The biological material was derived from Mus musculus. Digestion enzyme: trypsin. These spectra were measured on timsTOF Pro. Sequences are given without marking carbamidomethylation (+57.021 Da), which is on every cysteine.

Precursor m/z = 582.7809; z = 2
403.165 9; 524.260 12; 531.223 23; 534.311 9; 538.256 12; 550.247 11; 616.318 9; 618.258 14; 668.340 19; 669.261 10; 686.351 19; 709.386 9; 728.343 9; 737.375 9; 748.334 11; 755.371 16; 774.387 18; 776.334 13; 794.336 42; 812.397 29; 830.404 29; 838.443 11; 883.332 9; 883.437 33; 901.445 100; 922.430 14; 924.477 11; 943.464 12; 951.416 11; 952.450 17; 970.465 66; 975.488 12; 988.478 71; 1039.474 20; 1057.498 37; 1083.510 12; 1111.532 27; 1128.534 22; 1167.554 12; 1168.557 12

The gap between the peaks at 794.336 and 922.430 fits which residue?
A residue mass of 128.095, that of lysine (K), matches the observed gap of 128.094.

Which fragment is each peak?
550.247 -> y7, 794.336 -> y9 +PM[Oxidation], 922.430 -> y10 +K, 686.351 -> b6, 830.404 -> b8 +SG, 901.445 -> b9 +A, 988.478 -> b10 +S, 538.256 -> b11²⁺ +S, 668.340 -> b6-H2O, 709.386 -> b7-CH4SO, 755.371 -> b7-H2O, 812.397 -> b8-H2O, 883.437 -> b9-H2O, 924.477 -> b10-CH4SO, 970.465 -> b10-H2O, 1057.498 -> b11-H2O, 403.165 -> internal-PM[Oxidation]AS, 531.223 -> internal-PM[Oxidation]ASGA

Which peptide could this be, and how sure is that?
{"ELKPM[Oxidation]ASGASSA": 0.99}

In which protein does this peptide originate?
Choline transporter-like protein (Slc44a1, A2AMH5), residues 645 to 656.

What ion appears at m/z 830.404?
For m/z 830.404, the assignment is b8: the first 8 residues (ELKPMASG), charge 1+.

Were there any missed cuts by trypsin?
None were missed.

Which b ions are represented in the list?
b6, b8, b9, b10 and b11.